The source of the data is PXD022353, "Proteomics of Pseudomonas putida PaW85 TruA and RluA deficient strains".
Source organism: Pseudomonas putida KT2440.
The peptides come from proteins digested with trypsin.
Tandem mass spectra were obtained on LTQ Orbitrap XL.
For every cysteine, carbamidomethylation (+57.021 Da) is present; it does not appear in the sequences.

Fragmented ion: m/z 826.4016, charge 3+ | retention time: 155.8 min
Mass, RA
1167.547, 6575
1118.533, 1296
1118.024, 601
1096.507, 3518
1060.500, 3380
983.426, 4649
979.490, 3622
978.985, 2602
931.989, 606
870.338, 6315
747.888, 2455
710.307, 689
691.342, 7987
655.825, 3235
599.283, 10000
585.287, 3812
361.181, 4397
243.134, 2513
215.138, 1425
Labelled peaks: 361.18 -> y3 +GER, 710.31 -> y6 +YAD, 870.34 -> y7 +C, 983.43 -> y8 +L, 1096.51 -> y9 +L, 1167.55 -> y10 +A, 978.99 -> y17^2, 1118.02 -> y19^2 +YD, 243.13 -> b2 +IE, 1060.50 -> b9, 599.28 -> b10^2 +H, 655.83 -> b11^2 +I, 691.34 -> b12^2 +A, 747.89 -> b13^2 +L, 215.14 -> a2, 979.49 -> y17^2 M+1, 1118.53 -> y19^2 M+1
Top candidate: IEYDPNRTAHIALLCYADGER, 99%
Chemical formula: C107H165N31O35S
Theoretical neutral mass: 2476.1805 Da
Precursor mass error: +1.0 ppm
Intensity explained: 94%
Backbone bonds with an ion: 10 of 20
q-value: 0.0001
Taxon: Pseudomonas putida
Order not shown by the fragments: I1-E2, Y3-D4, P5-A9, Y16-D18, G19-R21